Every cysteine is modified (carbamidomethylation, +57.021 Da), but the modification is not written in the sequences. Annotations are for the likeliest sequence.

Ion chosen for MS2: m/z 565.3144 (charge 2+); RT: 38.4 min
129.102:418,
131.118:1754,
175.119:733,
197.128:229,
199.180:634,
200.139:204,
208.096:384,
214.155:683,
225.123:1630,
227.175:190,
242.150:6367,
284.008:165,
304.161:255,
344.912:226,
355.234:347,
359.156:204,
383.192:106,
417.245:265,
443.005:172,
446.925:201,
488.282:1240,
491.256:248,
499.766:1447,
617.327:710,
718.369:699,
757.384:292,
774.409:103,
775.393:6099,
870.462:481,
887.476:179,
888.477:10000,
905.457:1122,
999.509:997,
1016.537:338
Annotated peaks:
175.119 → y1
304.161 → y2
417.245 → y3
488.282 → y4
617.327 → y5
718.369 → y6
775.393 → y7
888.477 → y8
1016.537 → y9
242.150 → b2
355.234 → b3
757.384 → y7-18
870.462 → y8-18
999.509 → y9-17
499.766 → y9-18^2+
225.123 → b2-17
214.155 → a2
359.156 → internal GTQ(deam)A
ID: IQIGTQ(deam)AIER
Confidence: 99%
Molecular formula: C48H84N14O17; Calculated monoisotopic mass: 1128.6139 Da; Precursor error: +0.3 ppm; Order not fixed by the main ion series: none

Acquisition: Source organism: Homo sapiens. Cleavage enzyme: trypsin. Peptide fragmentation: HCD.